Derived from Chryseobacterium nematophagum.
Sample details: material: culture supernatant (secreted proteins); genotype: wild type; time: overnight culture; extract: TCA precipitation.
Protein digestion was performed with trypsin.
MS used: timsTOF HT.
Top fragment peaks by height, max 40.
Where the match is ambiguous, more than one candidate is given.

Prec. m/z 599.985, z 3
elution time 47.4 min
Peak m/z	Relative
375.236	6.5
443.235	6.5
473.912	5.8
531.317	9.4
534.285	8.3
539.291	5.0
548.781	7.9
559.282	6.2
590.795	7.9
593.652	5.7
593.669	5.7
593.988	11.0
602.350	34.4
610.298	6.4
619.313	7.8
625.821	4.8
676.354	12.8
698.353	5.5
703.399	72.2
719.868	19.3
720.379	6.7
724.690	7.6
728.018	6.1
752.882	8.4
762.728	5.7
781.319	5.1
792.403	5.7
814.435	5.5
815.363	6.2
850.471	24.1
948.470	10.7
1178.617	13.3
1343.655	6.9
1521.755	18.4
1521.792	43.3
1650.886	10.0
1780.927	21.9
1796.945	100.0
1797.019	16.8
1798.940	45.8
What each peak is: {"375.236": "b3", "531.317": "y5", "593.988": "prec-H2O^3+", "602.350": "y6", "703.399": "y7", "752.882": "y14-H2O^2+", "850.471": "y8", "948.470": "b8", "1650.886": "y15"}
First choice: FKVKEN[+0.9840]SNFTAELAAK (0.40); or FKVKENSN[+0.9840]FTAELAAK (0.40); or FKVKENSNFTAELAAK selected as M+1 (0.10)